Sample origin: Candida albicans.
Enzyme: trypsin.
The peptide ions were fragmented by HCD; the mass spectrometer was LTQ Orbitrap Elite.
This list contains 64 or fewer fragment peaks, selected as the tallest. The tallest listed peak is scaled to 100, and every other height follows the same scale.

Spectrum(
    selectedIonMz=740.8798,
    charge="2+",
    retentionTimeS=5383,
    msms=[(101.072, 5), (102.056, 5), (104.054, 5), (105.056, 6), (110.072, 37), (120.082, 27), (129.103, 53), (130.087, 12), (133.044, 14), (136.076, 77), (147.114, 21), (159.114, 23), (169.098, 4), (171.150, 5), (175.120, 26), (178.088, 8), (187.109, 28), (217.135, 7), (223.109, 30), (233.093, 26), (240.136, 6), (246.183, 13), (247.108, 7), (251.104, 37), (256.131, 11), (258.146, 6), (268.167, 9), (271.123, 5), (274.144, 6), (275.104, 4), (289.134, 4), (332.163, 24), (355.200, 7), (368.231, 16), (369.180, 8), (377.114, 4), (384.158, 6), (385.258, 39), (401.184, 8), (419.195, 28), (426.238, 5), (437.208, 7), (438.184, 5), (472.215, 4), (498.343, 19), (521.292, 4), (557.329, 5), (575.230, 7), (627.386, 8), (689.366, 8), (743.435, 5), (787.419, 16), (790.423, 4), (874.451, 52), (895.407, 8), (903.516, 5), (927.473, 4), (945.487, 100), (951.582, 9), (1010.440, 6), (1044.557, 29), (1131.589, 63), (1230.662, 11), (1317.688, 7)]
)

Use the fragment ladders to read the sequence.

Precursor at m/z 740.8798 and 2+, hence neutral mass 1479.745 Da.

The y ions, taken from the C-terminus, build up from water plus a proton (19.018):
y1 175.120: +156.102 = R
y3 385.258: +210.138 = a gap that may be L/I + P (this step gives no order)
y4 498.343: +113.085 = L/I
y5 627.386: +129.043 = E
y6 787.419: +160.033 = C(+57.02)
y7 874.451: +87.032 = S
y8 945.487: +71.036 = A
y9 1044.557: +99.070 = V
y10 1131.589: +87.032 = S
y11 1230.662: +99.073 = V
y12 1317.688: +87.026 = S
Step from the last y ion to MH+: 163.06 = Y

b series | from N-terminus | start H+ (1.007):
b2 251.104: +250.097 = a gap that may be S + Y (this step gives no order)
b4 437.208: +186.104 = a gap that may be S + V (this step gives no order)

So far the sequence reads YSVSVASC(cam)EL[gap 210.138]R, with masses in place of the unread parts. Read L as L or I.

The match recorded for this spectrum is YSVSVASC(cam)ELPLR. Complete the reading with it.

PL accounts for the 210.138 gap (calc. 210.137).
The whole peptide comes to 1479.739 Da, against 1479.745 measured.

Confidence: secure, 99%
What each peak is:
  945.487 y8
  136.076 imm(Y)
  1131.589 y10
  874.451 y7
  385.258 y3
  251.104 b2
  223.109 a2
  1044.557 y9
  419.195 b4-H2O
  187.109 internal-SV
  175.120 y1
  233.093 b2-H2O
  332.163 b3-H2O
  159.114 internal-SV-CO
  498.343 y4
  368.231 y3-NH3
  787.419 y6
  133.044 imm(C(cam))
  256.131 internal-SVS-H2O
  1230.662 y11
  627.386 y5
  437.208 b4
  1317.688 y12
  274.144 internal-SVS
  240.136 internal-SVA-H2O
  258.146 internal-SVA
  102.056 imm(E)
  377.114 internal-SC(cam)E
  169.098 internal-SV-H2O
  927.473 y8-H2O